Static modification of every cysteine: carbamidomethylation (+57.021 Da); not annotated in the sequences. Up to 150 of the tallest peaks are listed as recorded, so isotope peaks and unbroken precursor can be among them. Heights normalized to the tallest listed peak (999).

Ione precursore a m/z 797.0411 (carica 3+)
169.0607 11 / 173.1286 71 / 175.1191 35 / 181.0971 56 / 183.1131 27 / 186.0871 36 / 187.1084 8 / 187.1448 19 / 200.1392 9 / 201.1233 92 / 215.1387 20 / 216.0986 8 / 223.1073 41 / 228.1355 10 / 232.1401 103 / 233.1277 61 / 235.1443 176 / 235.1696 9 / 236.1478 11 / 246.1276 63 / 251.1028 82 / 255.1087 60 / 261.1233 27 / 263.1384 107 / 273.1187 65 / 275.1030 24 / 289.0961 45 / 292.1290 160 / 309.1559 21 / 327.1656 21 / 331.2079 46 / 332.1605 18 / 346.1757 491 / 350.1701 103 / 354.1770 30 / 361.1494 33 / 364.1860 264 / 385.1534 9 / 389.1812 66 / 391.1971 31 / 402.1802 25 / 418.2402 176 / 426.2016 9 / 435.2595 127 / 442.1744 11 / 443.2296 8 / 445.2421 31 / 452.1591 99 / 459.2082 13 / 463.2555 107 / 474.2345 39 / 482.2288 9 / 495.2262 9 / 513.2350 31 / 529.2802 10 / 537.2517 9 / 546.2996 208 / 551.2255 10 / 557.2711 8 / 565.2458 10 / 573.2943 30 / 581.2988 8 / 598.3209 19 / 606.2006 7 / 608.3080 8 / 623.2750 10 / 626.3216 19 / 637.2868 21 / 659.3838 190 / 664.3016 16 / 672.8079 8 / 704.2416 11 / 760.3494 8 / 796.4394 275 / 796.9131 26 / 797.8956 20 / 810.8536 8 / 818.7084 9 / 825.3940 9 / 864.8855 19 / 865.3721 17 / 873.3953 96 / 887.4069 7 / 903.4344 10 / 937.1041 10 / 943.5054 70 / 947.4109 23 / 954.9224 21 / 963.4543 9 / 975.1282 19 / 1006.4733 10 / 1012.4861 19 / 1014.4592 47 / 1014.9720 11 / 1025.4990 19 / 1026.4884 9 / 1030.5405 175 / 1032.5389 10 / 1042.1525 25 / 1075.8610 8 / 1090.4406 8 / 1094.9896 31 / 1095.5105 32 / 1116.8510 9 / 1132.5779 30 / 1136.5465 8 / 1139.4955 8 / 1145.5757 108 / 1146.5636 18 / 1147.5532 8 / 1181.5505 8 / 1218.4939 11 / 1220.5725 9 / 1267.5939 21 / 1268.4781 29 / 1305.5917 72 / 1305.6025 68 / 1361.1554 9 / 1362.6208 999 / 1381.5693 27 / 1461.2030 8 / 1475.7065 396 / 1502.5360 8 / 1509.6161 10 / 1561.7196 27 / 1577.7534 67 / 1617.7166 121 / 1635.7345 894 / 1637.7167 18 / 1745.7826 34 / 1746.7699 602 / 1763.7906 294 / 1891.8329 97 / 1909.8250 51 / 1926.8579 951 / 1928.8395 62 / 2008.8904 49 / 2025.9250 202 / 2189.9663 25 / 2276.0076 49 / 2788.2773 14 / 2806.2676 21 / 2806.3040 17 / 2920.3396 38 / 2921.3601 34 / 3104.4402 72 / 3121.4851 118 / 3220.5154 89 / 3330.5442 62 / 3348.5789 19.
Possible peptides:
1. LSYVYQCIGCDSFHLQSVGR [99%]
Chemical formula: C104H157N29O32S2
Theoretical neutral mass: 2388.0991 Da
Precursor mass error: +1.0 ppm
Bond coverage: 18 of 19
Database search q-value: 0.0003
Neutral mass: 2388.101 Da
Assignments:
a2 173.1286
y1 175.1191
b2-H2O 183.1131
int. SV 187.1084
b2 201.1233
int. QS 216.0986
int. SY-CO 223.1073
y2 232.1401
int. YV-CO 235.1443
int. YV-CO isotope 236.1478
int. SY 251.1028
int. YV 263.1384
int. QC 289.0961
int. YQ 292.1290
y3 331.2079
int. SYV-H2O 332.1605
b3-H2O 346.1757
int. SYV 350.1701
b3 364.1860
int. VYQ 391.1971
int. QCI 402.1802
y4 418.2402
int. YVY 426.2016
a4 435.2595
b4-H2O 445.2421
int. YQC 452.1591
b4 463.2555
int. SYVY 513.2350
y5 546.2996
int. VYQC 551.2255
int. YQCI 565.2458
y10++ 573.2943
a5 598.3209
b5-H2O 608.3080
b5 626.3216
y6 659.3838
y12-H2O++ 672.8079
y15-H2O++ 873.3953
y8 943.5054
y16-H2O++ 954.9224
y9 1030.5405
y18++ 1094.9896
y10 1145.5757
y11 1305.6025
y12 1362.6208
y13 1475.7065
y14-H2O 1617.7166
y14 1635.7345
y15-H2O 1745.7826
y15-NH3 1746.7699
y15 1763.7906
y16-NH3 1909.8250
y16 1926.8579
y17-NH3 2008.8904
y17 2025.9250
y19 2276.0076

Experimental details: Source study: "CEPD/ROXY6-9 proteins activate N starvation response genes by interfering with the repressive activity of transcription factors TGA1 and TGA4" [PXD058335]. The analysed material came from Arabidopsis thaliana. Recorded for this sample: strain: Col-0; material: root; treatment: biotin 150 µM, 1 h; extract: streptavidin pull-down of biotinylated proteins. Digestion protease: trypsin. Spectra were acquired on Q Exactive HF. Where isotope peaks gave a fragment's charge, it was converted to its singly charged m/z.